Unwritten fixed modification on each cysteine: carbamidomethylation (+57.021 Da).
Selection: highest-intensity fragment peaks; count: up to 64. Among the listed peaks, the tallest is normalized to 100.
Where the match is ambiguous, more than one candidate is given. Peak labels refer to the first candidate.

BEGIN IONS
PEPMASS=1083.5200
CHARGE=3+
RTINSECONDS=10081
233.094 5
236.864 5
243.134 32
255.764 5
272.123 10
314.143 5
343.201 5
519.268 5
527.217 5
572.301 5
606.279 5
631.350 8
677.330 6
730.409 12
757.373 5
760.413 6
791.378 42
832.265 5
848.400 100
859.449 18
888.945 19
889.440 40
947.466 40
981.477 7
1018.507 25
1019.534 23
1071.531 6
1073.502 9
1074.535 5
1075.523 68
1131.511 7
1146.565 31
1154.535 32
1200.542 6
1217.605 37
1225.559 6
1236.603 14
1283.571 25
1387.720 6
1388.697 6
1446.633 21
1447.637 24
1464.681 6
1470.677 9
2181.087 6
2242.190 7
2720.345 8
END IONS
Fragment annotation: 519.268 y4 | 677.330 y6 | 791.378 y8 | 848.400 y9 | 947.466 y10 | 1018.507 y11 | 1075.523 y12 | 1146.565 y13 | 631.350 b5 | 730.409 b6 | 859.449 b7 | 1217.605 b10 | 1387.720 b12 | 1071.531 b9-NH3 | 272.123 int. AEA
Proposed sequence: FLLQEVETQEGLGDAEAEAAAGAVGGGGTSAWR as its M+1 isotope, probability 70%; FLLQEVETQ(+0.98)EGLGDAEAEAAAGAVGGGGTSAWR, probability 20%
Either deamidation, or the instrument picked a heavier isotope.
From protein: Zinc finger CCCH-type antiviral protein 1-like (ZC3HAV1L, Q96H79)
Protein positions: 49-81
Species: Homo sapiens

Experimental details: This sample is of Homo sapiens origin. Sample conditions: material: cultured cells; medium: RPMI 1640 with 10% fetal calf serum. Enzyme used for proteolysis: trypsin. Tandem mass spectra were obtained by HCD.